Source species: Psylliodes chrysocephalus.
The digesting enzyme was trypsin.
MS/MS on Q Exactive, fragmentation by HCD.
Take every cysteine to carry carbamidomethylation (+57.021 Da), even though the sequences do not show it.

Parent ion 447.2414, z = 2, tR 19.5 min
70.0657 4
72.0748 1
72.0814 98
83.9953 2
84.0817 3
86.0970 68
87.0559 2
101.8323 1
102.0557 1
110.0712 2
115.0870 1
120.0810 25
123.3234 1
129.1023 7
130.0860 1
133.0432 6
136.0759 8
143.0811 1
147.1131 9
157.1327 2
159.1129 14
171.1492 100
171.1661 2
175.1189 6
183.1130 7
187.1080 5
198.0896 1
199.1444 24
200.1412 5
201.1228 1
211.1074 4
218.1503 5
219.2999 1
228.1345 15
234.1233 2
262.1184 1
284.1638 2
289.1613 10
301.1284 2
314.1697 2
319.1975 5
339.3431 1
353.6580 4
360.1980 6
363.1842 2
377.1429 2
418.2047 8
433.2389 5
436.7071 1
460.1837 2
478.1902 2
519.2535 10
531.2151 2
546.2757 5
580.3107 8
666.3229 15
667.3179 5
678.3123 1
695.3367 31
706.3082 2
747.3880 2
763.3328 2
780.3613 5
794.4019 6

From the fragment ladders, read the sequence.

Precursor (2+) at m/z 447.2414: neutral mass 892.468 Da.

y ions read from the C-terminal end; the starting point is water plus a proton (19.018):
y1 147.1131: +128.0953 = K
y2 218.1503: +71.0372 = A
y3 319.1975: +101.0472 = T
y4 433.2389: +114.0414 = N
y5 580.3107: +147.0718 = F
y6 695.3367: +115.0260 = D
y7 794.4019: +99.0652 = V
Between the last y ion and the whole peptide (MH+): 99.07 = V

b series, read from the N-terminus, starting from a proton (1.007):
b2 199.1444: +198.1371 = tentatively V + V
b3 314.1697: +115.0253 = D

We match the spectrum to VVDFNTAK, calculated mass 892.465 Da.

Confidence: very high
Identified fragments: 147.11 y1 | 218.15 y2 | 319.20 y3 | 433.24 y4 | 580.31 y5 | 695.34 y6 | 794.40 y7 | 199.14 b2 | 314.17 b3 | 129.10 y1-H2O | 130.09 y1-NH3 | 200.14 y2-H2O | 201.12 y2-NH3 | 678.31 y6-NH3 | 171.15 a2 | 234.12 internal-FN-CO | 262.12 internal-FN | 377.14 internal-DFN | 478.19 internal-DFNT | 72.08 imm. V | 84.08 imm. K-NH3 | 87.06 imm. N | 120.08 imm. F
Probable co-eluting peptide: INFTENR [z=2] - 175.12 y1 | 228.13 b2 | 289.16 y2 | 418.20 y3 | 519.25 y4 | 666.32 y5 | 780.36 y6